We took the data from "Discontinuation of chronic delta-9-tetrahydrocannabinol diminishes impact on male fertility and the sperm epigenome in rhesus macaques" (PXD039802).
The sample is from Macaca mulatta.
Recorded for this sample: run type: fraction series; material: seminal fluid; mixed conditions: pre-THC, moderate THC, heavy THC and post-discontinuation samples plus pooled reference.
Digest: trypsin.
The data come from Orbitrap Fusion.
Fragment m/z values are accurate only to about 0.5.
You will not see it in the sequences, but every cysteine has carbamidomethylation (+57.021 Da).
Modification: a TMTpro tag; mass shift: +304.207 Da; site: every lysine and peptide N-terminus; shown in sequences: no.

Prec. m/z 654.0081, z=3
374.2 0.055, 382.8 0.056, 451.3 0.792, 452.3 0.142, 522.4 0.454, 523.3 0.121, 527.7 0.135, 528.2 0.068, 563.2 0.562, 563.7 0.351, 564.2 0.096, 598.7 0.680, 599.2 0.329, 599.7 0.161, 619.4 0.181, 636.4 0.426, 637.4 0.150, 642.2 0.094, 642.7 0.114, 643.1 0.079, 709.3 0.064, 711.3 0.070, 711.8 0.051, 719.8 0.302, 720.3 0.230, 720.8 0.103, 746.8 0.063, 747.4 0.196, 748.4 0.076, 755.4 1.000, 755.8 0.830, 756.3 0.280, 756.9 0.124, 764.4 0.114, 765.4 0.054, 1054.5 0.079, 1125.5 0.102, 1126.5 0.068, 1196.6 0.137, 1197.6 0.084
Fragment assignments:
451.3,y1
522.4,y2
636.4,y3
764.4,y4
382.8,y4(2+)
709.3,b3
1054.5,b6
527.7,b6(2+)
1125.5,b7
563.2,b7(2+)
1196.6,b8
598.7,b8(2+)
720.3,b10(2+)
755.4,b11(2+)
619.4,y3-17
747.4,y4-17
452.3,y1+i
637.4,y3+i
748.4,y4-17+i
765.4,y4+i
1126.5,b7+i
1197.6,b8+i
Peptide: MSWSEEAAQNAK
Estimated confidence: 99%
Not ruled out: none found
Modified residues: only the fixed ones
Formula: C72[13C]14H136N18[15N]4O27S
Matched intensity: 64%
Backbone bonds with an ion: 7 of 11
From protein: Cysteine-rich secretory protein 1 (CRISP1, Q9XSD3)